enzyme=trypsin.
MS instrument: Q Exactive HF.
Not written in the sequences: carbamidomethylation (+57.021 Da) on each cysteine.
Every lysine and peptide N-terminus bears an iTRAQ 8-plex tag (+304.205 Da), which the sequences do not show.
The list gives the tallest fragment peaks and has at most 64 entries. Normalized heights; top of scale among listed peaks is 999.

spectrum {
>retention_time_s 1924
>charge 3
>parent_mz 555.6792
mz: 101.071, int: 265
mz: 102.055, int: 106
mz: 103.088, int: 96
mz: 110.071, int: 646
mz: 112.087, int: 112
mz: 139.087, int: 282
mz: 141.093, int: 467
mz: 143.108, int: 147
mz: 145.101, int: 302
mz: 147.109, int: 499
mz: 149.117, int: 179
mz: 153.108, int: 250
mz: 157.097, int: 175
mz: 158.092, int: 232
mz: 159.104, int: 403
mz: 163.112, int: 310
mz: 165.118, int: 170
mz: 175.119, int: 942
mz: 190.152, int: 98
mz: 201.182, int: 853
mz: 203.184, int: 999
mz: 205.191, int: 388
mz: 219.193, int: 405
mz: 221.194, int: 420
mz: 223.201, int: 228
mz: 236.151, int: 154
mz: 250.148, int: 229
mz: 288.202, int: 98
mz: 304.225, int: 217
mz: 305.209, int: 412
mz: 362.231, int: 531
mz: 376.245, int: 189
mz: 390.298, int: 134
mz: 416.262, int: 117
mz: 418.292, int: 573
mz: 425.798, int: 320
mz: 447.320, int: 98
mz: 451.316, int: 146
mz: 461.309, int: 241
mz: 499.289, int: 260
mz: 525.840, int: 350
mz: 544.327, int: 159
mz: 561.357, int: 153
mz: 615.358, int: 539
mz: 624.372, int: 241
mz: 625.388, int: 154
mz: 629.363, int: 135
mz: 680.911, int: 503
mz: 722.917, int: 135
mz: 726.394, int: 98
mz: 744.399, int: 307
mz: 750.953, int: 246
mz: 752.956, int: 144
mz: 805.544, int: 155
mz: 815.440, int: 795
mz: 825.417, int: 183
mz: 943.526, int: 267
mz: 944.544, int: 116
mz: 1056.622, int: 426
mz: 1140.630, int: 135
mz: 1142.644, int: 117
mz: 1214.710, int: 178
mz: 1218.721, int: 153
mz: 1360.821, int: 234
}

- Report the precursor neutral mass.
  That works out to 1664.016 Da: (m/z − 1.00728) × 3.

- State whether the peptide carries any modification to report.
  None.

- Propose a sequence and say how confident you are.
  LKAEAQQLR (firm)

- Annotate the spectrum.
  Q immonium = 101.071, E immonium = 102.055, R-NH3 immonium = 112.087, y1-NH3 = 158.092, y1 = 175.119, y2 = 288.202, a1 = 390.298, y3 = 416.262, b1 = 418.292, b2 2+ = 425.798, b4 2+ = 525.840, y4 = 544.327, b5 2+ = 561.357, y5 = 615.358, y8 2+ = 624.372, b6 2+ = 625.388, b7-NH3 2+ = 680.911, y6-H2O = 726.394, y6 = 744.399, y7 = 815.440, b7-NH3 = 1360.821

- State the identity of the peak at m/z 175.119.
  Peak at m/z 175.119, assigned y1: the last residue (R), charge 1+.

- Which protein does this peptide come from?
  Hsp90 co-chaperone Cdc37 (CDC37, A0A452DMC5), residues 86 to 94.

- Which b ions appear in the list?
  b1, b2, b4, b5 and b6.

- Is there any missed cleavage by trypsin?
  1, on the C-terminal side of K2.